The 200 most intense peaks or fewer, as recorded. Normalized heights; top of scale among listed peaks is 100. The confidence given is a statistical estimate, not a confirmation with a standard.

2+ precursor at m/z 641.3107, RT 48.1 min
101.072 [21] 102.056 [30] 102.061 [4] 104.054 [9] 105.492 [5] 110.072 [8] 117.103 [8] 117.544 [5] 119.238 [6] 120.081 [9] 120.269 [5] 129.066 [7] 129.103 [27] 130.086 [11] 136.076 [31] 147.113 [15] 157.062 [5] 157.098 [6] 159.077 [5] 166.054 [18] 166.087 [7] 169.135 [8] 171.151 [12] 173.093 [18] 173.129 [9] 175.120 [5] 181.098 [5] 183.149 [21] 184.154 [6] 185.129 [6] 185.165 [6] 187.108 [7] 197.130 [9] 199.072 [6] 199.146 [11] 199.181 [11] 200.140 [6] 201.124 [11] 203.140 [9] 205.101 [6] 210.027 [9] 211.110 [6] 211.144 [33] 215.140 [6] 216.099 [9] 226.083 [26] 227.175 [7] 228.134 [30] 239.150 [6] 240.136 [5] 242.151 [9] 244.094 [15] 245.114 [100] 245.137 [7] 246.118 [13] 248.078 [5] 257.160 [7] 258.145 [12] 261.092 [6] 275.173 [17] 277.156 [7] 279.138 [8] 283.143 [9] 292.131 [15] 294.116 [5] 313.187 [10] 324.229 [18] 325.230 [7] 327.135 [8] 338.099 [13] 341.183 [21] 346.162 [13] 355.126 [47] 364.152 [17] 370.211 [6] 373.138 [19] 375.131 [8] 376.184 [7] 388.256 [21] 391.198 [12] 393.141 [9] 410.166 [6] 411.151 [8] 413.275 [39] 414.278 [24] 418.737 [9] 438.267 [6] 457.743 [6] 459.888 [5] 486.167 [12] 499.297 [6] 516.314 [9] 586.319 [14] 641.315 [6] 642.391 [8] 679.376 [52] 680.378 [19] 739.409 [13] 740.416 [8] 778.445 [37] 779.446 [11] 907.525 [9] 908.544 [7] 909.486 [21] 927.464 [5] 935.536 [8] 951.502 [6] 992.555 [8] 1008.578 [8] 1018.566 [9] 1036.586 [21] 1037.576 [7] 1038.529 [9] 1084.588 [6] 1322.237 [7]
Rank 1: ENEMVYQIQK (confident)
Mods: none
Error: -0.2 ppm
Matched intensity: 36%
Backbone bonds with an ion: 8 of 9
Measured neutral mass: 1280.607 Da
Order not shown by the fragments: E1-N2
Peaks accounted for: 679.376 y5, 355.126 b3-H2O, 778.445 y6, 136.076 Imm-Y, 102.056 a1, 129.103 y1-H2O, 226.083 b2-H2O, 101.072 Imm-Q, 388.256 y3, 909.486 y7, 373.138 b3, 680.378 y5 iso1, 275.173 y2, 147.113 y1, 244.094 b2, 391.198 internal-VYQ, 486.167 b4-H2O, 258.145 y2-NH3, 779.446 y6 iso1, 130.086 y1-NH3, 516.314 y4, 1038.529 y8, 104.054 Imm-M, 216.099 a2, 375.131 internal-NEM, 257.160 y2-H2O, 641.315 parent++, 370.211 internal-QIQ

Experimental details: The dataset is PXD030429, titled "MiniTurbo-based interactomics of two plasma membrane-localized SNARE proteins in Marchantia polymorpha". Sample origin: Marchantia polymorpha. Enzymatic digestion was performed using trypsin. For these measurements the instrument was Q Exactive and fragmentation was done by HCD.